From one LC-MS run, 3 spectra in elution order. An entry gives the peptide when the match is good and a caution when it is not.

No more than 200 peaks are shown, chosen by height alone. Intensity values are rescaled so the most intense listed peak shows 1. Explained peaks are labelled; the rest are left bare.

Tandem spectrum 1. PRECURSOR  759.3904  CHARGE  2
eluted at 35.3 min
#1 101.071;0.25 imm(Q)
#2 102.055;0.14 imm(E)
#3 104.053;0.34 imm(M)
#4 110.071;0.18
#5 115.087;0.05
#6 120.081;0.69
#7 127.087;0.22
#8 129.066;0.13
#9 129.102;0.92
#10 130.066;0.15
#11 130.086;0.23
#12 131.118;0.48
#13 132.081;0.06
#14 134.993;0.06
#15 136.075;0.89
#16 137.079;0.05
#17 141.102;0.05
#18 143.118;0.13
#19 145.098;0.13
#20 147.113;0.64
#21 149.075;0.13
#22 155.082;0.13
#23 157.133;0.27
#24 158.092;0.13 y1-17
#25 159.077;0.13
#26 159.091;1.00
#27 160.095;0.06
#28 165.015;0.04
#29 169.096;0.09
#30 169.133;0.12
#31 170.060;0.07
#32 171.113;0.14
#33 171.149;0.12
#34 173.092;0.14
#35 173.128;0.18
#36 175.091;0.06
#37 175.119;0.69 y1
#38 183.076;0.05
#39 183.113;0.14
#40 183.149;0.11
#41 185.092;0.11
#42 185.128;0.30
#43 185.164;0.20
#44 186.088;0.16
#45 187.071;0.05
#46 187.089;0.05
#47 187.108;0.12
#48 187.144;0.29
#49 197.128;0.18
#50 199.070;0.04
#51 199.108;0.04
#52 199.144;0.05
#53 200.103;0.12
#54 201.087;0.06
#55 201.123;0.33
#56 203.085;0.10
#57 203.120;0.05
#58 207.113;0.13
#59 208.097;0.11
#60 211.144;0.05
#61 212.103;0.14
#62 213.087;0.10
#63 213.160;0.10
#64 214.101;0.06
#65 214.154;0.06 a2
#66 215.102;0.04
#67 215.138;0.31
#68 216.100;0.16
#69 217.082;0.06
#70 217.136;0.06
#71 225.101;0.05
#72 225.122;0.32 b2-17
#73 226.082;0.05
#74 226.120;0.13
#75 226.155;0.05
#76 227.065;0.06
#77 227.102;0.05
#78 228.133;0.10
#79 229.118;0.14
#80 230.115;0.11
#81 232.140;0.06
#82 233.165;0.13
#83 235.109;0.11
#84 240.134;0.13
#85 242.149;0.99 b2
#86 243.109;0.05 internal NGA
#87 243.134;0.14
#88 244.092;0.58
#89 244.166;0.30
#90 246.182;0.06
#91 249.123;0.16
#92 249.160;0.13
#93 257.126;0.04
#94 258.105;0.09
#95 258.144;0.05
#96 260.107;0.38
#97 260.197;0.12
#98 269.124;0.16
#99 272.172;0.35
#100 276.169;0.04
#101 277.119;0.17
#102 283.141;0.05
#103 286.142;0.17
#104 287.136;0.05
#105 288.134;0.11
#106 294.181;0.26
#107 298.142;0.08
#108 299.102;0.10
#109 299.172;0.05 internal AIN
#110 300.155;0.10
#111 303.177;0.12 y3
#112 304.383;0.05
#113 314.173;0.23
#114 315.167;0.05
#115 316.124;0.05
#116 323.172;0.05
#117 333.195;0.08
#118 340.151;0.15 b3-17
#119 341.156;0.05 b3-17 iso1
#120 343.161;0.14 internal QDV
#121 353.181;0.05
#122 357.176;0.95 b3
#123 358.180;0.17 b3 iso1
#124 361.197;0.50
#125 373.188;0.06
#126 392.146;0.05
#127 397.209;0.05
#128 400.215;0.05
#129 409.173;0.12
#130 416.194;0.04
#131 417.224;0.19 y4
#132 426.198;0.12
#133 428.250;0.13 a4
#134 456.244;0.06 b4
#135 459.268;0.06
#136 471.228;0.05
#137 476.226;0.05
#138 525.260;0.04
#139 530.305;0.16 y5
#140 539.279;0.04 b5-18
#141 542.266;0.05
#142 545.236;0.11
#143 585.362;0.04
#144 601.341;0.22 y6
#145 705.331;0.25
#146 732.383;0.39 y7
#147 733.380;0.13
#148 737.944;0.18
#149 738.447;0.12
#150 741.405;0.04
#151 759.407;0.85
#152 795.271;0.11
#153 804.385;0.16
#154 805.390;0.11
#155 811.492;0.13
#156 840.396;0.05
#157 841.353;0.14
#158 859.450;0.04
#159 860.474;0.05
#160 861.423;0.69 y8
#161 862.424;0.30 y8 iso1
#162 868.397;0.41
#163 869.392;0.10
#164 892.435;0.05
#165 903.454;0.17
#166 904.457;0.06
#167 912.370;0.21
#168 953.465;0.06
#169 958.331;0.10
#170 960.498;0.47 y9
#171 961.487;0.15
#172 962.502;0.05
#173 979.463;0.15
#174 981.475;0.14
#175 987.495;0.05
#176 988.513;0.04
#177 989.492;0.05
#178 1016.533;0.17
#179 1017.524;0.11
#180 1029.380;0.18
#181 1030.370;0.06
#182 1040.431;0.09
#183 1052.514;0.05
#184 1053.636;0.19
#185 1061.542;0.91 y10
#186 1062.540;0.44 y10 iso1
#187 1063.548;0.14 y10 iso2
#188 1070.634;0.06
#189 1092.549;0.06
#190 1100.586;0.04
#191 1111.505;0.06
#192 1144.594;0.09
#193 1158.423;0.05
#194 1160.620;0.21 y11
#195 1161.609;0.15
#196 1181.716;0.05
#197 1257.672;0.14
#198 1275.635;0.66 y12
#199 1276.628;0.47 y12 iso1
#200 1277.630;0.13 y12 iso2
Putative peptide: IQDVTVEMAINGAR at M+1
Estimated confidence: 99%
Also possible: none
Backbone bonds with an ion: 11 of 13; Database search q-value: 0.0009; Neutral mass: 1516.766 Da (M+1 peak)

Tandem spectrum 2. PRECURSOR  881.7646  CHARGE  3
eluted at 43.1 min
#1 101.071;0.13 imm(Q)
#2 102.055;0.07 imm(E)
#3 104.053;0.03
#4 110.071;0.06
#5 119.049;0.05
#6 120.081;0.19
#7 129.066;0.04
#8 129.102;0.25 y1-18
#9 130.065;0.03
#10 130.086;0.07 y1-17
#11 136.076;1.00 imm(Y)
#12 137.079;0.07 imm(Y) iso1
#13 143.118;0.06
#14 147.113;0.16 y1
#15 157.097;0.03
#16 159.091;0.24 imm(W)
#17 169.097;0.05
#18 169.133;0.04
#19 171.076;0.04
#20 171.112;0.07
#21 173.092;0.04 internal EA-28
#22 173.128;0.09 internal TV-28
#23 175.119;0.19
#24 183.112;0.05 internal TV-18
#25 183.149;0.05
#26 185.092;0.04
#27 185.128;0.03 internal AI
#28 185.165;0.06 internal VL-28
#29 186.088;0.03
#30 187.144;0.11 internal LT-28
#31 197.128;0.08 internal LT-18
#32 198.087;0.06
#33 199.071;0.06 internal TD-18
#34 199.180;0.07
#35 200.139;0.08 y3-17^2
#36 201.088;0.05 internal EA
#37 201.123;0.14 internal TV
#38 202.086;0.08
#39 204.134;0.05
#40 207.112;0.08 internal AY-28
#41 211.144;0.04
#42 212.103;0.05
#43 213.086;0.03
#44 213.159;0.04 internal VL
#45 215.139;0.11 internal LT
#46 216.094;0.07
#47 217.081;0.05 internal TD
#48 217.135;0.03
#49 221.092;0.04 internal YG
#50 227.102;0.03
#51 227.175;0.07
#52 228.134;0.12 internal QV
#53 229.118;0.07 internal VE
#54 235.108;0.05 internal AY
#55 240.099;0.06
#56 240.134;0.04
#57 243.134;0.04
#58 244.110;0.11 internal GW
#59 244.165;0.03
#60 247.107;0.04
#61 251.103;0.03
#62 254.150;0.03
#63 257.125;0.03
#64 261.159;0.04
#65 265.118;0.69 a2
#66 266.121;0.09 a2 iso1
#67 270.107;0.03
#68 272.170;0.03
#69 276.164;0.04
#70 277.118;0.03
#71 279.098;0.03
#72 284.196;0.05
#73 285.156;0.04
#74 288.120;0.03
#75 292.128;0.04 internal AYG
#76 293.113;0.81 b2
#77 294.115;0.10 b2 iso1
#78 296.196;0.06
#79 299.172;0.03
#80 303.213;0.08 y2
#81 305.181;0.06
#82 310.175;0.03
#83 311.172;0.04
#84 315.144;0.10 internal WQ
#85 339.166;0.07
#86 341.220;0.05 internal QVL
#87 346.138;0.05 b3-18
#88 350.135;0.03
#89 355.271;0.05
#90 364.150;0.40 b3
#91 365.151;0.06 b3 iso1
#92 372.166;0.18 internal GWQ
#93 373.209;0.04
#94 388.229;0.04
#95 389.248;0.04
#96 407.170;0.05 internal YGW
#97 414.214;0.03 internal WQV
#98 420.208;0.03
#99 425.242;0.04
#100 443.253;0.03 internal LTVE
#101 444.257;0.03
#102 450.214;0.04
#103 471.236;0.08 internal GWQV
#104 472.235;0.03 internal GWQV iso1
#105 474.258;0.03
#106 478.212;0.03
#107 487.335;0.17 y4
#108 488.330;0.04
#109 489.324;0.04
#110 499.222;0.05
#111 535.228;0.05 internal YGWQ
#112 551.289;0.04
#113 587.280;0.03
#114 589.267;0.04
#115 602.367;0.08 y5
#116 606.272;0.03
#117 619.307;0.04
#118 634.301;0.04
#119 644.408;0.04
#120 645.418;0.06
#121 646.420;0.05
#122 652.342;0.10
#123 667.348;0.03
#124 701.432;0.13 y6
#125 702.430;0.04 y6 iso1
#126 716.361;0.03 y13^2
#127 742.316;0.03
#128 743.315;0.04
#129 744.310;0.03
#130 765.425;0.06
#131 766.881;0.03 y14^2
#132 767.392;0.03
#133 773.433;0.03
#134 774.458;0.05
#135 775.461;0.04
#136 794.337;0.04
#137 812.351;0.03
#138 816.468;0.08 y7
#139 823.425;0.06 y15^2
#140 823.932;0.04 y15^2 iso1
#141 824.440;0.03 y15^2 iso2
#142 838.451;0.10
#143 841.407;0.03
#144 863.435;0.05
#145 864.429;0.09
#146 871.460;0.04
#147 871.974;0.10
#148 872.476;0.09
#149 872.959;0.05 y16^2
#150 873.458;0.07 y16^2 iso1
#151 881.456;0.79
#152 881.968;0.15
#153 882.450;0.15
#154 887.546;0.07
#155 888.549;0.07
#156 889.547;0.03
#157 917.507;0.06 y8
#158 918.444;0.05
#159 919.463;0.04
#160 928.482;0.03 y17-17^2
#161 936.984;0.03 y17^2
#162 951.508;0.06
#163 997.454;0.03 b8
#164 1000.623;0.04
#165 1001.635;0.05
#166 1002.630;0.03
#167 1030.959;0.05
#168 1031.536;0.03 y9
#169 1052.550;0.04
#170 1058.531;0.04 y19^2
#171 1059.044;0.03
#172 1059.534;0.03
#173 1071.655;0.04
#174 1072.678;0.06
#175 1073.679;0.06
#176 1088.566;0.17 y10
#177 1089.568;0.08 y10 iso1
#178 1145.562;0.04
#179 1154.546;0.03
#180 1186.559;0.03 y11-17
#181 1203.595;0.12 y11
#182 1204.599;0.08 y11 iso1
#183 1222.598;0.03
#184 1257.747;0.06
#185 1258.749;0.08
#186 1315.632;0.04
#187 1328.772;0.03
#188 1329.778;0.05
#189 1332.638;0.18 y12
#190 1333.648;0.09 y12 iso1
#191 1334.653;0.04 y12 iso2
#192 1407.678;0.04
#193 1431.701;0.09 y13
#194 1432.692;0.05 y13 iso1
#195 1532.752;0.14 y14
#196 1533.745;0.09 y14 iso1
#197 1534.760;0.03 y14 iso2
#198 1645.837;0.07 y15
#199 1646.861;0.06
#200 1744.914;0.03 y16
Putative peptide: YEAYGWQVLTVEDGNTDVDAIRK at M+1
Estimated confidence: 99%
Also possible: none
Backbone bonds with an ion: 19 of 22; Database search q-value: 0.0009; Neutral mass: 2642.272 Da (M+1 peak)

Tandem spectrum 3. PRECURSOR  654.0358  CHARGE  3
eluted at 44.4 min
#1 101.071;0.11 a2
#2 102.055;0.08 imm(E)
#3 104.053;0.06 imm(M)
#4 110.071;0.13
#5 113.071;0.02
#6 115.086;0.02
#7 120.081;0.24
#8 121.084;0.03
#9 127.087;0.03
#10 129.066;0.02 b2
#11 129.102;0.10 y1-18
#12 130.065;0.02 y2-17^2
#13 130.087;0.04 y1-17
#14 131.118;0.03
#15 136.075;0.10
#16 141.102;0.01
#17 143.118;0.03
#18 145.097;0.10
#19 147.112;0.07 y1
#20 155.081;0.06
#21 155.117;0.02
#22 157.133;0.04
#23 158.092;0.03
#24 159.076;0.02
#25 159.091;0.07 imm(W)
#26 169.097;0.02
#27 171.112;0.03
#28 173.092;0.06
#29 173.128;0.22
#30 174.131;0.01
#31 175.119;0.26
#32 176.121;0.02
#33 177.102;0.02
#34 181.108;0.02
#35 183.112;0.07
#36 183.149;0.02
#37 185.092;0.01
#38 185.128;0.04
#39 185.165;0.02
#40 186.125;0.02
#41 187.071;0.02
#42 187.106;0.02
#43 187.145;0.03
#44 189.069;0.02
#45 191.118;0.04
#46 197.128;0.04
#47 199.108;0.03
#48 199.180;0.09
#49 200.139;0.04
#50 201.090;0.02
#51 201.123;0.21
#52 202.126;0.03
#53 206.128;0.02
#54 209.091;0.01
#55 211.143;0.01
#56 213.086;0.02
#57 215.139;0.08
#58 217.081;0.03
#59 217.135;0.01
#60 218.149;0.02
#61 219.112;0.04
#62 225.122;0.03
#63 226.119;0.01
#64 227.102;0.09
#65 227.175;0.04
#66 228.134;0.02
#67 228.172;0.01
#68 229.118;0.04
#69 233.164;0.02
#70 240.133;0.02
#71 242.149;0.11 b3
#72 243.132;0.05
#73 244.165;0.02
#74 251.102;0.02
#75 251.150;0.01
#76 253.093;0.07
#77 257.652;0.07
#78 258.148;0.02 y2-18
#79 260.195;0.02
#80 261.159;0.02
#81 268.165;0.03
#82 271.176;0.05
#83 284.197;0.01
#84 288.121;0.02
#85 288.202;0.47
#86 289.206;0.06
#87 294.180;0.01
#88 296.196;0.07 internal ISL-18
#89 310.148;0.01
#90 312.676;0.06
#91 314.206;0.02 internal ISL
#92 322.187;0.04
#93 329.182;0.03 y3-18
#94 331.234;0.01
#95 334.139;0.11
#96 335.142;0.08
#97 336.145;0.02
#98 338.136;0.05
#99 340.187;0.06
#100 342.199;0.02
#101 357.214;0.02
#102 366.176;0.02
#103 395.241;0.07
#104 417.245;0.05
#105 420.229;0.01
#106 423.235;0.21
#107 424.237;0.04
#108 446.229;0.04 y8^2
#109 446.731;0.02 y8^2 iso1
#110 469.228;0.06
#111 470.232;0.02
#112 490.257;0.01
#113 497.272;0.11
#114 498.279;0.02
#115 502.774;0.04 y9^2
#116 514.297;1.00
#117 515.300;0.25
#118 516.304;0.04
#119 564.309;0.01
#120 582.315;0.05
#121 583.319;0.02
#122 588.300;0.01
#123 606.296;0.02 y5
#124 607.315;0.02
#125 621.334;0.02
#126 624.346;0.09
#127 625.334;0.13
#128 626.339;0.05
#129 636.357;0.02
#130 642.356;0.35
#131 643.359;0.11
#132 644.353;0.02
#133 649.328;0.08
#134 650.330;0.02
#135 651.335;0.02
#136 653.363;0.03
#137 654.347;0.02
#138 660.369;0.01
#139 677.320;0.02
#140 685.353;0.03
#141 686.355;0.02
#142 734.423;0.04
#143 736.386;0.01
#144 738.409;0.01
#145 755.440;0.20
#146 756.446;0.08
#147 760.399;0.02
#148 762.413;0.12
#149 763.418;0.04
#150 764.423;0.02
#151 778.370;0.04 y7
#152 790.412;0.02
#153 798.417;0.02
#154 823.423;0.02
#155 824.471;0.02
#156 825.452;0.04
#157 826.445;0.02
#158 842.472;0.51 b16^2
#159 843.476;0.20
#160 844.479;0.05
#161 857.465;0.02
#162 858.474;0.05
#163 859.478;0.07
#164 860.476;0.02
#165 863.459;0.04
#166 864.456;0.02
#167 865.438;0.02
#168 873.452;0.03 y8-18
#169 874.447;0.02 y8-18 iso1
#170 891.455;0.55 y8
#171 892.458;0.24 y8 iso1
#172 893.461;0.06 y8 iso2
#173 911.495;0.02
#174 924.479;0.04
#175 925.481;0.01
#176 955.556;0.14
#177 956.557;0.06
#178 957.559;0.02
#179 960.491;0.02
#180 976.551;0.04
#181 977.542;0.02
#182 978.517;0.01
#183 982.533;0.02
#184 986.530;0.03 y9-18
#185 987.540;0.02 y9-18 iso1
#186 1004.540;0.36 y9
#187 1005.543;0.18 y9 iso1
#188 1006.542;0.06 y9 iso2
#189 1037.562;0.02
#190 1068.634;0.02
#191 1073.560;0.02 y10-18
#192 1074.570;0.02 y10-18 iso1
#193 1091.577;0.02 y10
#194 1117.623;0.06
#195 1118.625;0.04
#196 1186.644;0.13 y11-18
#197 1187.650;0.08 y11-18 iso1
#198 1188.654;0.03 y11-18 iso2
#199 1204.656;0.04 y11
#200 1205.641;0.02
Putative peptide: AGLWQKAISLLATMQAEK at M+1
Estimated confidence: 25%
Also possible: none
Neutral mass: 1959.086 Da (M+1 peak)

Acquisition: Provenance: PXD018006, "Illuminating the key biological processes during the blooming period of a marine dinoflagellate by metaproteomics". The analysed material came from Prorocentrum donghaiense. Recorded for this sample: material: cells (field phytoplankton); setting: coastal sea, dinoflagellate bloom area; extract: tryptic peptides, high-pH reversed-phase fraction. Cleavage enzyme: trypsin. Note that the data were acquired on Q Exactive HF with HCD fragmentation.